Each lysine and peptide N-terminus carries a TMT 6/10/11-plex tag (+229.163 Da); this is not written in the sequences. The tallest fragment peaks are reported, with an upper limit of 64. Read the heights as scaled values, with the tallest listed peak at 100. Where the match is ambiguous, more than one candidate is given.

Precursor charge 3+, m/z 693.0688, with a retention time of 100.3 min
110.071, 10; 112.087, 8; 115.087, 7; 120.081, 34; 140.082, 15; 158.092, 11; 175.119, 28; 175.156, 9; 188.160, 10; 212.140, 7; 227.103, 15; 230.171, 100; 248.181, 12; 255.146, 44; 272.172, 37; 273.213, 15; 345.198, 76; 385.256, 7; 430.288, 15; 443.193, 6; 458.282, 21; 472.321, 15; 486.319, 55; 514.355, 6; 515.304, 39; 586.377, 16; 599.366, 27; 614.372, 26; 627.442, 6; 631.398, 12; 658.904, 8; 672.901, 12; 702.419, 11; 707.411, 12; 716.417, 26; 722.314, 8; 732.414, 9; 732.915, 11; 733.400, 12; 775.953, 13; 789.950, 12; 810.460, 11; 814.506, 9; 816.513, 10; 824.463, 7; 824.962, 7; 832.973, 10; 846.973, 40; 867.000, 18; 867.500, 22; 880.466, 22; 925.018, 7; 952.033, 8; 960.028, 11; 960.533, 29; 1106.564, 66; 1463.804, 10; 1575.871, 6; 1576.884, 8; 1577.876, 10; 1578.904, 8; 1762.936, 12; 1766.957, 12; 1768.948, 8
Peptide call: DIGVKPEFSFNIPR
Estimated confidence: 99%
Mods: only the fixed ones
Calculated monoisotopic mass: 2076.1774 Da
Precursor mass error: +3.5 ppm
Matched intensity: 74%
Cleavages seen: 12 of 13
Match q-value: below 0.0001
Species: Homo sapiens
Observed mass: 2076.185 Da
Order taken from the database: P6-E7
Fragment matches: 175.119: y1 +R; 272.172: y2 +P; 385.256: y3 +I; 733.400: y6 +SFN; 880.466: y7 +F; 1106.564: y9 +PE; 732.414: y10++ +K; 810.460: y12++ +GV; 867.000: y13++ +I; 345.198: b1 +D; 458.282: b2 +I; 515.304: b3 +G; 614.372: b4 +V; 486.319: b5++ +K; 599.366: b7++ +PE; 672.901: b8++ +F; 716.417: b9++ +S; 1578.904: b10 +F; 789.950: b10++; 846.973: b11++ +N; 952.033: b13++ +IP; 158.092: y1-NH3; 255.146: y2-NH3; 707.411: b9-H2O++; 430.288: a2; 586.377: a4; 227.103: internal-PE; 514.355: internal-GVK; 627.442: internal-IGVK; 722.314: internal-PEFSFN; 112.087: immonium R-NH3; 120.081: immonium F; 230.171: intact tag; 732.915: y10++ M+1; 867.500: y13++ M+1

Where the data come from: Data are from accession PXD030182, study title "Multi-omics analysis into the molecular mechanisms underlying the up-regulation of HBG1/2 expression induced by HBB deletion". Sample organism: Homo sapiens. Recorded for this sample: strain: HUDEP2; material: cells; mixed conditions: wild type and HBB knockout. The digestion used trypsin. Instrument: LTQ Orbitrap; fragmentation: HCD.